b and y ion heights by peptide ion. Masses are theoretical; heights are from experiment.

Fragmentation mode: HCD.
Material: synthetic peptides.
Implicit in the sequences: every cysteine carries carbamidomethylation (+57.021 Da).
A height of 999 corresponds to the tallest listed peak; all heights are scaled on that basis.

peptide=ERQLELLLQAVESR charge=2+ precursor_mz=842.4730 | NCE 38
175.119 999 y1
262.151 759 y2
286.151 310 b2
391.194 130 y3
490.262 170 y4
561.299 130 y5
656.336 210 b5
689.358 250 y6
777.952 340 y13++
802.442 250 y7
882.504 340 b7
915.526 360 y8
995.588 260 b8
1028.610 340 y9
1157.652 210 y10
1194.684 160 b10
1270.737 180 y11
1398.795 210 y12
1422.795 220 b12

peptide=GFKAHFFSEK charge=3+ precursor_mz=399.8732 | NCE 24
147.113 250 y1
205.097 110 b2
255.632 10 y4++
271.148 230 b5++
276.155 50 y2
329.166 150 y5++
344.682 120 b6++
363.187 330 y3
397.695 220 y6++
404.229 130 b4
418.216 60 b7++
433.214 330 y7++
461.732 90 b8++
497.261 999 y8++
510.256 529 y4
526.253 100 b9++
541.288 420 b5
570.795 60 y9++
657.324 380 y5
688.357 60 b6
794.383 100 y6
835.425 30 b7
865.420 110 y7
922.457 20 b8

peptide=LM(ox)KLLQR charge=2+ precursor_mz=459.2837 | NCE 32
175.119 160 y1
261.127 70 b2
303.178 80 y2
329.224 140 y5++
389.222 40 b3
402.742 310 y6++
416.262 320 y3
502.306 30 b4
529.346 569 y4
657.441 999 y5
804.476 50 y6

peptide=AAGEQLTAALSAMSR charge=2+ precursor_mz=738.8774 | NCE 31
143.081 100 b2
175.119 70 y1
200.103 170 b3
262.151 80 y2
329.146 210 b4
393.191 90 y3
454.237 50 y9++
457.204 170 b5
464.229 140 y4
551.261 400 y5
570.288 130 b6
574.808 10 y11++
664.345 310 y6
671.336 60 b7
735.382 490 y7
742.373 30 b8
806.419 559 y8
813.410 30 b9
907.467 999 y9
1020.551 460 y10
1148.609 210 y11
1334.673 30 y13

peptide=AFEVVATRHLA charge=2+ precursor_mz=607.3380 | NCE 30
203.139 200 y2
219.113 839 b2
340.198 120 y3
348.155 869 b3
433.764 240 y8++
447.224 300 b4
498.285 280 y9++
506.272 360 b9++
562.814 220 b10++
571.819 210 y10++
597.347 230 y5
668.384 879 y6
767.452 999 y7
866.521 450 y8
874.478 190 b8
995.563 420 y9
1011.537 160 b9

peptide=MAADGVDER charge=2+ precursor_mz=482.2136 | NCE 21
175.119 20 y1
203.085 649 b2
274.122 190 b3
304.162 170 y2
381.175 60 y7++
389.149 130 b4
416.693 40 y8++
419.188 130 y3
446.170 20 b5
518.257 40 y4
545.239 50 b6
575.278 240 y5
660.266 50 b7
690.305 360 y6
761.342 999 y7
832.380 430 y8

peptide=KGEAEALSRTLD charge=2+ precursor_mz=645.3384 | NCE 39
134.045 42 y1
186.124 395 b2
247.129 83 y2
315.166 395 b3
348.177 42 y3
386.203 229 b4
471.754 146 b9++
488.259 21 y9++
504.278 167 y4
515.246 125 b5
522.278 104 b10++
578.820 42 b11++
586.283 104 b6
591.310 458 y5
699.367 83 b7
704.394 437 y6
775.431 999 y7
786.399 42 b8
904.473 562 y8
975.511 708 y9
1104.553 271 y10
1161.575 853 y11

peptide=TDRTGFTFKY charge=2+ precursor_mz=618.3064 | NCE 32
182.081 163 y1
310.176 408 y2
373.183 51 b3
390.188 41 b7++
457.245 61 y3
510.269 51 y8++
527.769 71 b9++
531.252 41 b5
558.292 20 y4
678.321 204 b6
779.368 642 b7
863.430 31 y7
926.437 999 b8
1054.532 92 b9

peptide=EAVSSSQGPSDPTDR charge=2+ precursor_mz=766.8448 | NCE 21
175.119 64 y1
201.087 226 b2
290.146 32 y2
300.155 226 b3
387.187 97 b4
474.219 64 b5
488.246 677 y4
561.251 64 b6
573.755 32 y11++
603.273 129 y5
617.271 322 y12++
666.805 354 y13++
689.310 258 b7
690.305 64 y6
746.332 193 b8
787.358 516 y7
844.380 999 y8
930.416 32 b10
972.438 226 y9
1045.443 226 b11
1059.470 258 y10
1146.502 226 y11
1233.534 387 y12

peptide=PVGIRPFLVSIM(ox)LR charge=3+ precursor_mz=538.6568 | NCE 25
197.128 130 b2
318.181 20 y5++
367.715 20 y6++
384.232 20 b7++
435.238 20 y3
440.774 80 b8++
490.308 100 b9++
533.824 30 b10++
548.323 30 y4
624.368 30 y10++
635.354 150 y5
680.910 20 y11++
709.421 999 y12++
734.423 50 y6
758.955 330 y13++
767.456 20 b7
880.540 70 b8
979.609 20 b9

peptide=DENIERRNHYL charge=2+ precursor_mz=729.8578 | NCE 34
245.077 130 b2
295.165 130 y2
359.120 190 b3
429.738 569 y6++
432.224 80 y3
472.204 40 b4
514.249 100 b8++
550.802 40 y8++
582.779 140 b9++
607.823 370 y9++
672.344 999 y10++
702.368 50 y5
913.449 60 b7